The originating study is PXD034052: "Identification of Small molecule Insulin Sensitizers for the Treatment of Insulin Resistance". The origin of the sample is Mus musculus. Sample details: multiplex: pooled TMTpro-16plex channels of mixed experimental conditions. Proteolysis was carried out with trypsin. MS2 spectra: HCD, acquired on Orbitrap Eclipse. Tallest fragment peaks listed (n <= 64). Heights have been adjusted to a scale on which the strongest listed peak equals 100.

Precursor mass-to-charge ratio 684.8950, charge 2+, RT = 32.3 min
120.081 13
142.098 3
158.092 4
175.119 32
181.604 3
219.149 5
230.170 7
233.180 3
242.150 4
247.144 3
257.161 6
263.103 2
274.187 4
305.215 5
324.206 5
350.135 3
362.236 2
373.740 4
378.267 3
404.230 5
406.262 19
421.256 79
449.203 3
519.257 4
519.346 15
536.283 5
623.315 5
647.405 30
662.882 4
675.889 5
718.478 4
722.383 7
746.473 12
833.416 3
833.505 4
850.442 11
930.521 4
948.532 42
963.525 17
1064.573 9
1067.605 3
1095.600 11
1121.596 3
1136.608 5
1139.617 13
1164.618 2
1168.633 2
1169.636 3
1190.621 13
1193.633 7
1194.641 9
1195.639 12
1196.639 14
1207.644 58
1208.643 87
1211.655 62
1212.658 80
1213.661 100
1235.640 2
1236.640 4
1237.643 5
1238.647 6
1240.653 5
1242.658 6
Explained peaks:
mz,ion
175.119,y(1)
274.187,y(2)
421.256,y(3)
536.283,y(4)
623.315,y(5)
722.383,y(6)
850.442,y(7)
963.525,y(8)
406.262,b(1)
519.346,b(2)
647.405,b(3)
746.473,b(4)
833.505,b(5)
948.532,b(6)
1095.600,b(7)
158.092,y(1)-NH3
257.161,y(2)-NH3
404.230,y(3)-NH3
519.257,y(4)-NH3
833.416,y(7)-NH3
930.521,b(6)-H2O
378.267,a(1)
718.478,a(4)
1067.605,a(7)
675.889,precursor-H2O(2+)
350.135,internal SDF
449.203,internal VSDF
120.081,F immonium
305.215,intact tag
Peptide candidates: {"(tmtpro)-TIQVSDFVR": "almost certain"}
Elemental formula: C55[13C]7H102N14[15N]2O18 | Calculated monoisotopic mass: 1367.7734 Da | Precursor error: +1.5 ppm | Share of listed intensity explained: 39% | Bond coverage: 8 of 8 | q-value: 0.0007 | From protein: Peptidyl-prolyl cis-trans isomerase FKBP9 (Fkbp9, Q9Z247) | Position in protein: 162-170 | Measured neutral mass: 1367.775 Da